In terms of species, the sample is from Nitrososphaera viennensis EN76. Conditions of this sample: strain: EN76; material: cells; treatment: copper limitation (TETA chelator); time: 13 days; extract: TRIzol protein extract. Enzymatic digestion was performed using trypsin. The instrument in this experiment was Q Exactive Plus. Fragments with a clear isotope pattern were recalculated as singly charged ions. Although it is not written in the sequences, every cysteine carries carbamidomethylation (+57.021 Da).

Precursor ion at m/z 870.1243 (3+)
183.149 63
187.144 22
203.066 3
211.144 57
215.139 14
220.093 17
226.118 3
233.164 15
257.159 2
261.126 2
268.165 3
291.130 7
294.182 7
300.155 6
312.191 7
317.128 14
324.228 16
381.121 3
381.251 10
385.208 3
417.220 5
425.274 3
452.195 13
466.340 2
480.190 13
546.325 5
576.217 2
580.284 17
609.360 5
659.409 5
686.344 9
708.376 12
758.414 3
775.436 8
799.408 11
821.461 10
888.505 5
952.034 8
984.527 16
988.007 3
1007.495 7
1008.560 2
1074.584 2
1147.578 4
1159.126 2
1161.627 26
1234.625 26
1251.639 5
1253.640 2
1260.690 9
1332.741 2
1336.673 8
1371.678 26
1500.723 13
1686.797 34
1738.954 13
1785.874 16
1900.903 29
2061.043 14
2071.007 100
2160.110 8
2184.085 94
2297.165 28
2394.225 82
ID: LTPLLGLDVWEHSYYLKYQNR (firm)
PTMs: none; Molecular formula: C123H182N30O33; Theoretical neutral mass: 2607.3486 Da; Precursor error: +1.0 ppm; Matched intensity: 75%; Species: Nitrososphaera viennensis; Measured neutral mass: 2607.351 Da
Fragment ions: 417.220 -> y3 | 580.284 -> y4 | 708.376 -> y5 | 821.461 -> y6 | 984.527 -> y7 | 1147.578 -> y8 | 1234.625 -> y9 | 1371.678 -> y10 | 686.344 -> y10 2+ | 1500.723 -> y11 | 1686.797 -> y12 | 1785.874 -> y13 | 1900.903 -> y14 | 1007.495 -> y15 2+ | 2071.007 -> y16 | 2184.085 -> y17 | 2297.165 -> y18 | 2394.225 -> y19 | 215.139 -> b2 | 312.191 -> b3 | 425.274 -> b4 | 294.182 -> b3-H2O | 187.144 -> a2 | 183.149 -> internal-PL-CO | 211.144 -> internal-PL | 324.228 -> internal-PLL | 381.251 -> internal-PLLG | 385.208 -> internal-GLDV | 609.360 -> internal-PLLGLD